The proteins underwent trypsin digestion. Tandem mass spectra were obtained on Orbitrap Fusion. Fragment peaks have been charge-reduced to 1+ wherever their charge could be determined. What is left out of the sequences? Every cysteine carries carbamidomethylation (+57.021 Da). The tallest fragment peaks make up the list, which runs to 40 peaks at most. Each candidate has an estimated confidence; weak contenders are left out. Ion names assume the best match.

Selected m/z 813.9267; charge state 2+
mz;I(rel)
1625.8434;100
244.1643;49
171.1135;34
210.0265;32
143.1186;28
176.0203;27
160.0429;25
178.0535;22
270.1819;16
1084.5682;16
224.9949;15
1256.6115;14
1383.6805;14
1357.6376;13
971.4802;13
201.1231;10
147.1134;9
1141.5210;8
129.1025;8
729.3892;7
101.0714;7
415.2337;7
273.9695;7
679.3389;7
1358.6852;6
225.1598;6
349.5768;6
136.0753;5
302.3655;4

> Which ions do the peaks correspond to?
147.1134 is y1 +K; 244.1643 is y2 +P; 415.2337 is y4 +GN; 971.4802 is y9; 1084.5682 is y10 +L; 1256.6115 is y12 +GD; 679.3389 is y13^2 +T; 171.1135 is b2 +GI; 270.1819 is b3 +V; 1383.6805 is b14; 129.1025 is y1-H2O; 143.1186 is a2; 201.1231 is int(VT)

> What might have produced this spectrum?
- GIVTGDLGVDREGNPK | 99%